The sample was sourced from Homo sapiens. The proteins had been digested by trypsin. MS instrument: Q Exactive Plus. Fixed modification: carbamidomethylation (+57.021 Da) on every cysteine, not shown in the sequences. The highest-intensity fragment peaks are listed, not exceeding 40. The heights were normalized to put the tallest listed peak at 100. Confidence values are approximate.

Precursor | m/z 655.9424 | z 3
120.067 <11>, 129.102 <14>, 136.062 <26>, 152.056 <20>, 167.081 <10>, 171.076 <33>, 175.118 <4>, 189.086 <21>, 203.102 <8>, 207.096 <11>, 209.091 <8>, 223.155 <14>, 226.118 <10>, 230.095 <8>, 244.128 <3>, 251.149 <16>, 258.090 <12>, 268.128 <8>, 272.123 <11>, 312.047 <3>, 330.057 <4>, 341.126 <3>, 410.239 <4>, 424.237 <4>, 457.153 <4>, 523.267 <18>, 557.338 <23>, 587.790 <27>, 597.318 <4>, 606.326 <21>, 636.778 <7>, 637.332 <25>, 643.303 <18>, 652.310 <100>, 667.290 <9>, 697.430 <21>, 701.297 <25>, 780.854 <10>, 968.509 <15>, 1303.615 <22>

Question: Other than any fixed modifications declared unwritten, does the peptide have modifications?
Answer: Yes, this peptide carries phosphorylation on S8.

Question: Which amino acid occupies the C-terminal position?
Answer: That is threonine (T).

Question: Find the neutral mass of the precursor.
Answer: 1964.805 Da, the result of (m/z minus 1.00728) times 3.

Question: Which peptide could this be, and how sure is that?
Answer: HIKEEPLS[+79.9663]EEEPCTST
Match confidence: high, 99%

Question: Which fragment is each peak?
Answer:
ion	m/z
y1	120.067
y2-H2O	189.086
y2	207.096
a2	223.155
internal PC-CO	230.095
b2	251.149
internal PC	258.090
b7²⁺	424.237
b9-H3PO4²⁺	523.267
b10-H3PO4²⁺	587.790
b10²⁺	636.778
b5	637.332
b11-H3PO4²⁺	652.310
b11²⁺	701.297
b13-H3PO4²⁺	780.854
b11-H3PO4	1303.615

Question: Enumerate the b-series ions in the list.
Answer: b2, b5, b7, b10 and b11.

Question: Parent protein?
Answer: Nucleolar protein 58 (NOP58, Q9Y2X3), residues 495 to 510.

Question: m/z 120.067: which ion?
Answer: m/z 120.067 represents y1, namely the last residue (T), charge 1+.